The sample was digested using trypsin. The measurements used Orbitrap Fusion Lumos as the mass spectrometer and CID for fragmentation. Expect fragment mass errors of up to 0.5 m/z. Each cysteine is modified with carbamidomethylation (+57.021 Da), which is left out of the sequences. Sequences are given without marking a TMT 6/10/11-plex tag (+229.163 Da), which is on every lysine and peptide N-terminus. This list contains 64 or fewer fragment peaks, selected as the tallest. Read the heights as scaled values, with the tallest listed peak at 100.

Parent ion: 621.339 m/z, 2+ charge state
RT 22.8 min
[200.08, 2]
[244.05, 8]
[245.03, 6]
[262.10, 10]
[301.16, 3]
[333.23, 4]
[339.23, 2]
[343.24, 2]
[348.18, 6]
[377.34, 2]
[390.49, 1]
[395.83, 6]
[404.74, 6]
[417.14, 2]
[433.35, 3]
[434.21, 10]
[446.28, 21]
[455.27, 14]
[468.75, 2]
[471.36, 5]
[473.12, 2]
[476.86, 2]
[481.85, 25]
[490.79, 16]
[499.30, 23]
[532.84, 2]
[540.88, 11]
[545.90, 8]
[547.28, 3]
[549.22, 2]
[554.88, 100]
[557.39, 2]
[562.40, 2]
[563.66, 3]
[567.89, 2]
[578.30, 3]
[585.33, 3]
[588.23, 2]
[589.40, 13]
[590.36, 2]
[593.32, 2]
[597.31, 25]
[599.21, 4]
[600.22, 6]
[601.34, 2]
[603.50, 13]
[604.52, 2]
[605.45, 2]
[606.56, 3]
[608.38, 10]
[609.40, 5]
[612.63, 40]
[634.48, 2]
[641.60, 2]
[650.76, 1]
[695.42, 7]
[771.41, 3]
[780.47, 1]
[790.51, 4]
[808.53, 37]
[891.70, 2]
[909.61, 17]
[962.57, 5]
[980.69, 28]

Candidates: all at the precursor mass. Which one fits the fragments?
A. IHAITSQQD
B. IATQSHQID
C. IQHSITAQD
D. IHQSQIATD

Result: C, IQHSITAQD.

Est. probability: 99%
Explained peaks: [(244.05, "y2-H2O"), (262.10, "y2"), (333.23, "y3"), (343.24, "b1"), (434.21, "y4"), (455.27, "b6²⁺"), (471.36, "b2"), (490.79, "b7²⁺"), (547.28, "y5"), (554.88, "b8²⁺"), (608.38, "b3"), (609.40, "b3 isotope"), (612.63, "parent-H2O²⁺"), (695.42, "b4"), (771.41, "y7"), (790.51, "b5-H2O"), (808.53, "b5"), (909.61, "b6"), (962.57, "b7-H2O"), (980.69, "b7")]